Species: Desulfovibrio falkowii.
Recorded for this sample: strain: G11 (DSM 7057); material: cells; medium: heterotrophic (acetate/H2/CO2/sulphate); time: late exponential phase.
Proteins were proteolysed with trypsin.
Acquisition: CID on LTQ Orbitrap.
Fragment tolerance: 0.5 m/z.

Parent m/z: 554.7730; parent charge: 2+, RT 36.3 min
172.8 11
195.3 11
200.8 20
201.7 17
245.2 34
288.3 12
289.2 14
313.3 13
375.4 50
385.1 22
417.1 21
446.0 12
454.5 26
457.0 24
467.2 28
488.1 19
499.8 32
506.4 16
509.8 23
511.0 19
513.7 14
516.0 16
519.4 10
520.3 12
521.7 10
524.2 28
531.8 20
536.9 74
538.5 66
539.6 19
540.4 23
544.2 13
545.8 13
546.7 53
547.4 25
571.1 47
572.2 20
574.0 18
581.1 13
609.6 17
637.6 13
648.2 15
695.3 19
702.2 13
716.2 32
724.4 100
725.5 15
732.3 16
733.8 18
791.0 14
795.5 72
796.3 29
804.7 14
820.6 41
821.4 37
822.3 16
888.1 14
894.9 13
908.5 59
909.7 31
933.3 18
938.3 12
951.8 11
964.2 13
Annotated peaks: 375.4 (y(3)), 538.5 (y(4)), 724.4 (y(6)), 795.5 (y(7)), 908.5 (y(8)), 519.4 (y(9)^2+), 571.1 (b(6)), 545.8 (precursor-H2O^2+), 546.7 (precursor-NH3^2+), 539.6 (y(4) iso1), 572.2 (b(6) iso1), 725.5 (y(6) iso1), 909.7 (y(8) iso1)
Sequences that fit:
- AELADAYAER (prob. 90%)
Molecular formula: C47H73N13O18
Calculated monoisotopic mass: 1107.5197 Da
Precursor error: +10.6 ppm
Bonds covered: 6 of 9
Species: Desulfovibrio falkowii
Measured neutral mass: 1107.531 Da